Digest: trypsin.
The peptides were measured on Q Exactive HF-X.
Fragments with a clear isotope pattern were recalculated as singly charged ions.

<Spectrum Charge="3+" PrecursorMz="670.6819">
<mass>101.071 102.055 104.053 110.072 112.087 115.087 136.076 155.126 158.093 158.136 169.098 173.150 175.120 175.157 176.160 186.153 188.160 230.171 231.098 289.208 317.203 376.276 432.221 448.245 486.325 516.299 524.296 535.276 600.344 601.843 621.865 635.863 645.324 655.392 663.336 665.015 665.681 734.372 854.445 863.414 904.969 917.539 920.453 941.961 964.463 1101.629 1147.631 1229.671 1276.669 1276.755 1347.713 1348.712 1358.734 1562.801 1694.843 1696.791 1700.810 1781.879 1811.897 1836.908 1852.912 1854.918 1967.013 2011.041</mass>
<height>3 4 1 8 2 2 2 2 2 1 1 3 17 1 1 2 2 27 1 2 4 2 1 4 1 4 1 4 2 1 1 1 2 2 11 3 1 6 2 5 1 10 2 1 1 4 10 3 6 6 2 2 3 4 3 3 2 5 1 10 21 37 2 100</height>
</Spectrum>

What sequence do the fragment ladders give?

A precursor at m/z 670.6819 with charge 3+ means a neutral mass of 2009.024 Da.

y ladder, starting at 19.018 for water plus a proton, read from the C-terminus:
y1 175.120: +156.102 = R
y3 432.221: +257.101 = tentatively A + W, or C(+57.02) + P, or E + Q, order unknown
y 917.539: +485.318 = tentatively K(+229.16) + Q, order unknown
y 1147.631: +230.092 = tentatively E + T, or M + V, order unknown
y 1276.669: +129.038 = E
y 1347.713: +71.044 = A
y 1562.801: +215.088 = tentatively N + T, or Q + S, order unknown
Last y ion to MH+: 447.23 = tentatively A + M(+15.99), or M + S, after taking off the terminal +229.16, order unknown

Stepping through the b ions from the N-terminus, beginning from a proton (1.007):
b1 317.203: +316.196 = S with the terminal +229.16
b2 448.245: +131.042 = M
b3 535.276: +87.031 = S
b4 663.336: +128.060 = Q
b5 734.372: +71.036 = A
b6 863.414: +129.042 = E
b7 964.463: +101.049 = T

From b 964.463, y 917.539 and the neutral mass: 129.04 = E

Sequence with mass gaps: (tmt)-SMSQAETE[485.318][257.101]R.

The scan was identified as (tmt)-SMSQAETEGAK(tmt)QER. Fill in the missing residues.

Gap 485.318 -> GAK(tmt) (485.316)
Gap 257.101 -> QE (257.101)
Peptide mass: 2009.025 Da (calculated).

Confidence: very strong
Peak annotations: whole tag = 230.171, y1 = 175.120, b4 = 663.336, y6 = 917.539, y8 = 1147.631, b5 = 734.372, y9 = 1276.669, b6 = 863.414, b2 = 448.245, b1 = 317.203, y12 = 1562.801, b3 = 535.276, immonium E = 102.055, precursor-NH3(3+) = 665.015, immonium Q = 101.071, b4-H2O = 645.324, y10 iso1 = 1348.712, y10 = 1347.713, y1-NH3 = 158.093, immonium R-NH3 = 112.087, a1 = 289.208, b7 = 964.463, immonium M = 104.053, GAK(tmt) internal = 486.325, y3 = 432.221